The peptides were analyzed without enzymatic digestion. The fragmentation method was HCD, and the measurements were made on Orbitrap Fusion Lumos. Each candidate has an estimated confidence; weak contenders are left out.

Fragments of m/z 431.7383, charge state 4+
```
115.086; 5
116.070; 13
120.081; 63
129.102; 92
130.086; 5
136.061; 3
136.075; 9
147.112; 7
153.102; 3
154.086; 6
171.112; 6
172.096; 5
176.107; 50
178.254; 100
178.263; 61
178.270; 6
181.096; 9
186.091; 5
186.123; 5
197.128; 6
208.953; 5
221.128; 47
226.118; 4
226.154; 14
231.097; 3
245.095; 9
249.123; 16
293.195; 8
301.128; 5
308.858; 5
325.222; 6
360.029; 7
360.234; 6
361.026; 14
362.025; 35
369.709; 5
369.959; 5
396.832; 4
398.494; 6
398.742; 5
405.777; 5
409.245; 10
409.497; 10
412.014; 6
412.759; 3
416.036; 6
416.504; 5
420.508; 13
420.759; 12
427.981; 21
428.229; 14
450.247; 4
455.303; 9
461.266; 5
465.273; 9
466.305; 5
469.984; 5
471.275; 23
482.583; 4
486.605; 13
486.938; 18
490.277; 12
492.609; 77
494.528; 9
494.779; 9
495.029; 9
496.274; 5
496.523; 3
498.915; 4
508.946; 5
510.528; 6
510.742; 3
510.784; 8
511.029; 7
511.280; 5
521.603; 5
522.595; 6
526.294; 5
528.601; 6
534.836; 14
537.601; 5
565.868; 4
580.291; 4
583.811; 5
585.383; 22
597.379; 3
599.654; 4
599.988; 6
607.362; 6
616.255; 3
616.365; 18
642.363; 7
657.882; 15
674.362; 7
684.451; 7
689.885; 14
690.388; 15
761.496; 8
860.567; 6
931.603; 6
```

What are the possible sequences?
FTPM(ox)YHAVTKRKTK - 99%

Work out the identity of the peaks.
- 116.070: y2-NH3++
- 120.081: Imm-F
- 129.102: y1-H2O
- 130.086: y1-NH3
- 136.075: Imm-Y
- 147.112: y1
- 221.128: a2
- 249.123: b2
- 369.709: y12++++
- 369.959: y12++++ 13C
- 466.305: y8++
- 492.609: y12+++
- 526.294: y13+++
- 534.836: y9++
- 607.362: y10-H2O++
- 616.255: int. PM(ox)YHA
- 616.365: y10++
- 657.882: y11-CH4SO++
- 689.885: y11++
- 690.388: y11++ 13C
- 761.496: y6
- 860.567: y7
- 931.603: y8